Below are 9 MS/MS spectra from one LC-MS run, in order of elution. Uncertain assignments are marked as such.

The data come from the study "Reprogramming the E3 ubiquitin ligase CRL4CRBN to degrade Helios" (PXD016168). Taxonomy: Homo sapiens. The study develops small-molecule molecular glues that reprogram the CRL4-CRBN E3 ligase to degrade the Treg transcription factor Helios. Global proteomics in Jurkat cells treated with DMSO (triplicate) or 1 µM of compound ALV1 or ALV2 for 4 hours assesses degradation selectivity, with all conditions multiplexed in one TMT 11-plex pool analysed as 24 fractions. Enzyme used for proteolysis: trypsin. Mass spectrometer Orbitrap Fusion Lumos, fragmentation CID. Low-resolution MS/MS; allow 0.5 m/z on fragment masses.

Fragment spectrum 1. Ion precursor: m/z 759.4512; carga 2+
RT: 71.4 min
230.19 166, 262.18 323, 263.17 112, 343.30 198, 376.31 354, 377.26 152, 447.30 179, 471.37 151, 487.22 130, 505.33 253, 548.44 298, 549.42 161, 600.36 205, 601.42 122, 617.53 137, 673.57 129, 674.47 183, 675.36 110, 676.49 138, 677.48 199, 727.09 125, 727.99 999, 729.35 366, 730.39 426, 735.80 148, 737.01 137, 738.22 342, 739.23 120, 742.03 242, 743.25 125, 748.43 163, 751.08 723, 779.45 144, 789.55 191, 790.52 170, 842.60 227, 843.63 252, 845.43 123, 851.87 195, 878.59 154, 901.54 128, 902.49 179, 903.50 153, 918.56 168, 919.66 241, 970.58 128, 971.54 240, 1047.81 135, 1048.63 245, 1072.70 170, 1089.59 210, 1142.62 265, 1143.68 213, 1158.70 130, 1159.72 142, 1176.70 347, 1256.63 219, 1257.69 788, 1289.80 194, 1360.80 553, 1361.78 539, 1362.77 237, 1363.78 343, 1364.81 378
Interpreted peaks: 376.31 [y1] | 447.30 [y2] | 548.44 [y3] | 676.49 [y4] | 789.55 [y5] | 918.56 [y6] | 1047.81 [y7] | 343.30 [b1] | 471.37 [b2] | 600.36 [b3] | 729.35 [b4] | 842.60 [b5] | 970.58 [b6] | 1142.62 [b8] | 901.54 [y6-NH3] | 1158.70 [y8-NH3] | 1143.68 [b8 isotope]
First choice: [TMT6plex]-IQQ[Deamidated]ELQTAK[TMT6plex]
Reliability: 0.98
Calculated mass: 1516.8867 Da
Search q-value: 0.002
Organism: Homo sapiens
Precursor neutral mass: 1516.888 Da

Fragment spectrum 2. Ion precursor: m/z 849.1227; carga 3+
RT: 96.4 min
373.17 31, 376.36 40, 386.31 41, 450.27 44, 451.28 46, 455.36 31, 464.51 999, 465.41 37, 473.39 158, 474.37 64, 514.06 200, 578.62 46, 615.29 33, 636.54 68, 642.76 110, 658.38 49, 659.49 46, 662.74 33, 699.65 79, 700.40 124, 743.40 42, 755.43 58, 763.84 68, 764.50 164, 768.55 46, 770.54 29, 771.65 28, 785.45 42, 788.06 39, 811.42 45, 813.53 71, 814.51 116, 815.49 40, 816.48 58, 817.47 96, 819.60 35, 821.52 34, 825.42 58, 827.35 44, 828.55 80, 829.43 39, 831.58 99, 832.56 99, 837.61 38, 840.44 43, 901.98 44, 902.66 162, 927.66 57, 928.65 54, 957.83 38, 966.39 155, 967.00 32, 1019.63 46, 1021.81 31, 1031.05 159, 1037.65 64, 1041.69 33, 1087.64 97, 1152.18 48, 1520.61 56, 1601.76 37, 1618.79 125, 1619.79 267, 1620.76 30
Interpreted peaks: 376.36 [y1] | 473.39 [y2] | 927.66 [y4] | 464.51 [y4++] | 514.06 [y5++] | 642.76 [y7++] | 700.40 [y8++] | 901.98 [y11++] | 966.39 [y12++] | 1031.05 [y13++] | 373.17 [b3] | 615.29 [b5] | 743.40 [b6] | 1019.63 [b8] | 1618.79 [b13] | 813.53 [y3-NH3] | 474.37 [y2 isotope]
First choice: NEELEQLYQDQEVPK[TMT6plex]PK[TMT6plex]
Reliability: 0.99
Calculated mass: 2544.3477 Da
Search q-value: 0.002
Organism: Homo sapiens
Precursor neutral mass: 2544.346 Da

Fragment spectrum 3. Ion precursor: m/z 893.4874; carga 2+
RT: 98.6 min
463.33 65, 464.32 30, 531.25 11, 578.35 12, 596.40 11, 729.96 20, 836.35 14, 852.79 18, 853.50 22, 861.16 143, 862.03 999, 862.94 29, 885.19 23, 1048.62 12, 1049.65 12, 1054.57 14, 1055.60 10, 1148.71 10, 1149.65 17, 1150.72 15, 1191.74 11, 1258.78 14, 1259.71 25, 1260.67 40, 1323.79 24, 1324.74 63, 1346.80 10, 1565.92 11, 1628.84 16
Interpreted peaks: 463.33 [y2] | 578.35 [y3]
First choice: [TMT6plex]-FM[Oxidation]ITGGNLQDSK[TMT6plex] isolated at M+1
Reliability: 0.70
Precursor neutral mass: 1784.960 Da (M+1 peak)

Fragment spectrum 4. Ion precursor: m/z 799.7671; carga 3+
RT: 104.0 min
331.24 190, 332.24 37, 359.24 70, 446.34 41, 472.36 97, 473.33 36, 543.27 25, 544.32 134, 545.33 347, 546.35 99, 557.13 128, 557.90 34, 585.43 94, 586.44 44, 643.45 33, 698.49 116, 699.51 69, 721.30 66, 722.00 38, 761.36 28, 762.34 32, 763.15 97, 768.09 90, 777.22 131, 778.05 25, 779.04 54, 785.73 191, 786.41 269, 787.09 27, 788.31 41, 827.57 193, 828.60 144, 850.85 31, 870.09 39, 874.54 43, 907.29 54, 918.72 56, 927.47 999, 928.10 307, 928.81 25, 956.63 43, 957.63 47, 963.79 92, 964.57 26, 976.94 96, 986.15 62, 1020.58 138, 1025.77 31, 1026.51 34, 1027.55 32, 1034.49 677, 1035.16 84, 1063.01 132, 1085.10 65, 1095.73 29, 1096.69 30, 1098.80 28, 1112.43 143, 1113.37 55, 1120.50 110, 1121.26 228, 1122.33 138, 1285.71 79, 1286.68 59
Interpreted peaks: 331.24 [y3] | 446.34 [y4] | 545.33 [y5] | 761.36 [y7] | 874.54 [y8] | 1285.71 [y12] | 721.30 [y13++] | 785.73 [y14++] | 963.79 [y17++] | 359.24 [b1] | 472.36 [b2] | 585.43 [b3] | 698.49 [b4] | 827.57 [b5] | 956.63 [b6] | 927.47 [b14++] | 976.94 [b15++] | 1034.49 [b16++] | 1063.01 [b17++] | 1112.43 [b18++] | 1095.73 [b7-NH3] | 473.33 [b2 isotope] | 546.35 [y5 isotope] | 586.44 [b3 isotope] | 699.51 [b4 isotope] | 1286.68 [y12 isotope]
First choice: [TMT6plex]-EIIIEERPGQELTDVN[Deamidated]GVR
Reliability: 0.90
Calculated mass: 2396.2750 Da
Organism: Homo sapiens
Precursor neutral mass: 2396.279 Da

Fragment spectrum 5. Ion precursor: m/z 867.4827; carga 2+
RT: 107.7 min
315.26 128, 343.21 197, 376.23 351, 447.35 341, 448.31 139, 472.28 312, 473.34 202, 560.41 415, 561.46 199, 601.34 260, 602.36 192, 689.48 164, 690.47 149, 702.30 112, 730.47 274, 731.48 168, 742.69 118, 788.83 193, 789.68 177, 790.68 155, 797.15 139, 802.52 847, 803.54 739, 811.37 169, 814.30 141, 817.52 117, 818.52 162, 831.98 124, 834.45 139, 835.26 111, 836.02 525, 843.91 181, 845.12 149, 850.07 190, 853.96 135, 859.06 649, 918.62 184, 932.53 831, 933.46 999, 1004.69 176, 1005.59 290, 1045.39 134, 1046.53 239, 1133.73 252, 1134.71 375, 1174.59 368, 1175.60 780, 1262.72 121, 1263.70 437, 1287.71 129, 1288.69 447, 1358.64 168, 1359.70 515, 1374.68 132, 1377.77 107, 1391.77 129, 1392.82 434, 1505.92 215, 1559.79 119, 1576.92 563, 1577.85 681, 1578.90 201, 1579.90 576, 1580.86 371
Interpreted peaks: 376.23 [y1] | 447.35 [y2] | 560.41 [y3] | 689.48 [y4] | 802.52 [y5] | 1004.69 [y7] | 1133.73 [y8] | 1262.72 [y9] | 1391.77 [y10] | 343.21 [b1] | 472.28 [b2] | 601.34 [b3] | 730.47 [b4] | 817.52 [b5] | 932.53 [b6] | 1174.59 [b8] | 1287.71 [b9] | 1358.64 [b10] | 1374.68 [y10-NH3] | 315.26 [a1] | 702.30 [a4] | 448.31 [y2 isotope] | 561.46 [y3 isotope] | 731.48 [b4 isotope]
First choice: [TMT6plex]-LQ[Deamidated]EESDLELAK[TMT6plex]
Reliability: 0.99
Calculated mass: 1732.9500 Da
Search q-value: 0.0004
Organism: Homo sapiens
Precursor neutral mass: 1732.951 Da

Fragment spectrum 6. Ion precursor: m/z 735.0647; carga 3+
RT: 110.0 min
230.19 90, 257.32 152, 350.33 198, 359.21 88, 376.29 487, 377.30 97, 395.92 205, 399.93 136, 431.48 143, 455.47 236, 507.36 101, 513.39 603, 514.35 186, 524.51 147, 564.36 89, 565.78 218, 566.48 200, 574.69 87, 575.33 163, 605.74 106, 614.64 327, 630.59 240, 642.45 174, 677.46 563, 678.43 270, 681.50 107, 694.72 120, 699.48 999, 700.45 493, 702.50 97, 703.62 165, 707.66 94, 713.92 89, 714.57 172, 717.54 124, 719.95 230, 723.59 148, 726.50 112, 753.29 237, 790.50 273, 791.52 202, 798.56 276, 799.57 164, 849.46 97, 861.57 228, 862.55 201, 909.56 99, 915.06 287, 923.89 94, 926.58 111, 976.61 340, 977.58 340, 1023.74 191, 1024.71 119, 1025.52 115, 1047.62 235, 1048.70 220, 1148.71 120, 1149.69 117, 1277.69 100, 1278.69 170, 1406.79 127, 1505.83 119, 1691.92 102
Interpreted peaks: 376.29 [y1] | 513.39 [y2] | 257.32 [y2++] | 642.45 [y3] | 699.48 [y4] | 350.33 [y4++] | 798.56 [y5] | 399.93 [y5++] | 926.58 [y6] | 614.64 [y9++] | 707.66 [y11++] | 507.36 [b2] | 564.36 [b3] | 677.46 [b4] | 790.50 [b5] | 395.92 [b5++] | 861.57 [b6] | 431.48 [b6++] | 976.61 [b7] | 1047.62 [b8] | 524.51 [b8++] | 1148.71 [b9] | 1277.69 [b10] | 703.62 [b11++] | 753.29 [b12++] | 681.50 [y4-H2O] | 909.56 [y6-NH3] | 630.59 [b10-H2O++] | 377.30 [y1 isotope] | 514.35 [y2 isotope] | 678.43 [b4 isotope] | 700.45 [y4 isotope] | 799.57 [y5 isotope]
First choice: [TMT6plex]-NYGILADATEQVGQ[Deamidated]HK[TMT6plex]
Reliability: 0.98
Calculated mass: 2202.1686 Da
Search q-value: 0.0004
Organism: Homo sapiens
Precursor neutral mass: 2202.172 Da

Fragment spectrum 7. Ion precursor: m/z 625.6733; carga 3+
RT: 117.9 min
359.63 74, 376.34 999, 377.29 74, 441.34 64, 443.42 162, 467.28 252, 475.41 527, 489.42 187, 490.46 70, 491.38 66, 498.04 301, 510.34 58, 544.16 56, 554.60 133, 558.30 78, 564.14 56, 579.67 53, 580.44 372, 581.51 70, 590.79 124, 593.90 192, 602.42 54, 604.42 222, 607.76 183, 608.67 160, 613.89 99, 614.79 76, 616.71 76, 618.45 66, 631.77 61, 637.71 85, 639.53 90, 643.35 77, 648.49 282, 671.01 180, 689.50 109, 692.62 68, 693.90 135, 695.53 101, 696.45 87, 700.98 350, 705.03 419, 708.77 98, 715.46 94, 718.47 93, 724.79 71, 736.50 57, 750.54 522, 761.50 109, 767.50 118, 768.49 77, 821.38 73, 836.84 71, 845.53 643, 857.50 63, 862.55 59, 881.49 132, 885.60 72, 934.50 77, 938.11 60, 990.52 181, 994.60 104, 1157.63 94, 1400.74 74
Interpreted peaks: 376.34 [y1] | 475.41 [y2] | 604.42 [y3] | 718.47 [y4] | 590.79 [y8++] | 648.49 [y9++] | 705.03 [y10++] | 761.50 [y11++] | 845.53 [y13++] | 467.28 [b5] | 580.44 [b6] | 695.53 [b7] | 498.04 [b10++] | 1157.63 [b11] | 1400.74 [b13] | 700.98 [b13++] | 750.54 [b14++] | 639.53 [y9-H2O++] | 881.49 [y5 or b9] | 994.60 [y6 or b10] | 377.29 [y1 isotope] | 581.51 [b6 isotope]
First choice: GQPAIIDGELYNEVK[TMT6plex]
Reliability: 0.99
Calculated mass: 1873.9988 Da
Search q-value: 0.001
Organism: Homo sapiens
Precursor neutral mass: 1873.998 Da

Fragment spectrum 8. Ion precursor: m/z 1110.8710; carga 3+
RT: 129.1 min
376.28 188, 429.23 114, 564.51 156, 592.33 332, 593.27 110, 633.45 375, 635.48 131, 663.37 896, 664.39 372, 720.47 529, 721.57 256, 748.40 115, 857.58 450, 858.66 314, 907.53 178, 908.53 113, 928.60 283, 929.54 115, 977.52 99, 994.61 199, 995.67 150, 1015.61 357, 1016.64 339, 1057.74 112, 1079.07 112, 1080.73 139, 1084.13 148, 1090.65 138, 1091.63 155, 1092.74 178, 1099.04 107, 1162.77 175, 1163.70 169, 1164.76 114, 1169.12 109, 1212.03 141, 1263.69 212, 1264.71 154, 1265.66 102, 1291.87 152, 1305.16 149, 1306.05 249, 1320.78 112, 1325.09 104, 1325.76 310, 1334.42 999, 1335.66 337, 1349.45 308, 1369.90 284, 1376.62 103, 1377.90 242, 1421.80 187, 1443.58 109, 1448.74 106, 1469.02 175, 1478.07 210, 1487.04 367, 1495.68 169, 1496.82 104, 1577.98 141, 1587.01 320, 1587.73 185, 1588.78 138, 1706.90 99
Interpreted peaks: 376.28 [y1] | 633.45 [y4] | 720.47 [y5] | 857.58 [y6] | 429.23 [y6++] | 928.60 [y7] | 1015.61 [y8] | 1162.77 [y9] | 1263.69 [y10] | 1212.03 [y21++] | 592.33 [b3] | 663.37 [b4] | 907.53 [b6] | 994.61 [b7] | 1376.62 [b11] | 1084.13 [b18++] | 1305.16 [b22++] | 1090.65 [b8-H2O] | 1091.63 [b8-NH3] | 593.27 [b3 isotope] | 664.39 [b4 isotope] | 721.57 [y5 isotope] | 858.66 [y6 isotope] | 908.53 [b6 isotope] | 929.54 [y7 isotope] | 995.67 [b7 isotope] | 1264.71 [y10 isotope]
First choice: [TMT6plex]-QSFAPFSNPGNAEEEC[Carbamidomethyl]ATFSAHSGSLK[TMT6plex] isolated at M+2
Reliability: 0.80
Could also be: [TMT6plex]-QSFAPFSNPGN[Deamidated]AEEEC[Carbamidomethyl]ATFSAHSGSLK[TMT6plex] isolated at M+1 (prob. 0.15)
The 1 Da shift has two readings: isotope or deamidation.
Organism: Homo sapiens
Precursor neutral mass: 3329.591 Da (M+2 peak)

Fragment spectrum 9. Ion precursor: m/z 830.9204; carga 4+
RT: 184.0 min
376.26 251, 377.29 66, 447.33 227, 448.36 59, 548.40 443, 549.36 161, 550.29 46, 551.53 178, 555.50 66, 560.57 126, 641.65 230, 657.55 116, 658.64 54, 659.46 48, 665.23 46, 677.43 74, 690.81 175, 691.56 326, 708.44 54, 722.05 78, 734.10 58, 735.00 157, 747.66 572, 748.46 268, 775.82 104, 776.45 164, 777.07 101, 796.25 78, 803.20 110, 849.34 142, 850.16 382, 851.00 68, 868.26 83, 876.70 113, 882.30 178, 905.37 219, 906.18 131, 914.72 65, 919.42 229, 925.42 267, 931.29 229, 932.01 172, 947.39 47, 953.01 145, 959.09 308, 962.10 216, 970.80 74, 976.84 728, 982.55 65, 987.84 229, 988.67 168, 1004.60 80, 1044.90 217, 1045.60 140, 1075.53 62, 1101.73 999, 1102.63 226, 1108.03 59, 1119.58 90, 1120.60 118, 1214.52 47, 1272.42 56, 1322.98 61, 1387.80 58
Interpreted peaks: 376.26 [y1] | 447.33 [y2] | 548.40 [y3] | 677.43 [y4] | 1119.58 [y8] | 560.57 [y8++] | 970.80 [y15++] | 555.50 [b8++] | 641.65 [b10++] | 690.81 [b11++] | 747.66 [b12++] | 775.82 [b13++] | 849.34 [b14++] | 931.29 [b15++] | 987.84 [b16++] | 1044.90 [b17++] | 1004.60 [y7-H2O] | 377.29 [y1 isotope] | 448.36 [y2 isotope] | 549.36 [y3 isotope]
First choice: [TMT6plex]-HYSSGYGQGDVLGFYINLPEDTETAK[TMT6plex] isolated at M+1
Reliability: 0.55
Could also be: [TMT6plex]-HYSSGYGQGDVLGFYIN[Deamidated]LPEDTETAK[TMT6plex] (prob. 0.25); [TMT6plex]-HYSSGYGQ[Deamidated]GDVLGFYINLPEDTETAK[TMT6plex] (prob. 0.15)
The 1 Da shift has two readings: isotope or deamidation.
Organism: Homo sapiens
Precursor neutral mass: 3319.652 Da (M+1 peak)